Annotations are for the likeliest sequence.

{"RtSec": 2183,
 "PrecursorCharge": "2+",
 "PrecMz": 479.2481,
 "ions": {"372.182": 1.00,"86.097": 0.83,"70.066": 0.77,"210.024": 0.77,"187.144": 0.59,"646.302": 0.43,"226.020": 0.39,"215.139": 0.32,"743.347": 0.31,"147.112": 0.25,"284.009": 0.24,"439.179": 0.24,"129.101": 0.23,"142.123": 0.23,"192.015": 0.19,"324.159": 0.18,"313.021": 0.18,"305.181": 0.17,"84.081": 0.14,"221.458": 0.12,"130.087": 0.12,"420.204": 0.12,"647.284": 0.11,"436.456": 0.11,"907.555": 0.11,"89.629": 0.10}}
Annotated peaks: 147.112: y_1+ +K; 305.181: y_3+ +SA; 420.204: y_4+ +D; 646.302: y_6+ +PE; 743.347: y_7+ +P; 372.182: y_7++; 215.139: b_2+ +IT; 129.101: y_1-H2O+; 130.087: y_1-NH3+; 187.144: a_2+; 439.179: internal PPED; 70.066: imm P; 84.081: imm K-NH3; 86.097: imm L/I
Best match: ITPPEDSAK
Estimated confidence: 0.99
Elemental formula: C41H68N10O16 | Bond coverage: 5 of 8 | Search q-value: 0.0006 | From protein: Prephenate dehydratase (SPD_1197, A0A0H2ZNC6) | Residues: 61-69 | Protein's organism: Streptococcus pneumoniae | Measured neutral mass: 956.482 Da | Residues the ladder does not order: I1-T2, P4-E5, S7-A8

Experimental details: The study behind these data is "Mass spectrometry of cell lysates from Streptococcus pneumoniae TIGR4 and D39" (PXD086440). Organisms in this study: Streptococcus pneumoniae TIGR4 and Streptococcus pneumoniae D39. Cell lysates of Streptococcus pneumoniae strains TIGR4, a TIGR4 prp deletion mutant and D39 were fractionated by size-exclusion chromatography to identify an unknown protease. Protein bands from SDS-PAGE of the collected fractions were excised and identified by LC-MS/MS. Sample details: strain: D39; genotype: wild type; material: cell lysate; extract: size-exclusion fractions 4-5, >10 kDa, SDS-PAGE band. The proteins had been digested by trypsin. Setup: Q Exactive HF, HCD.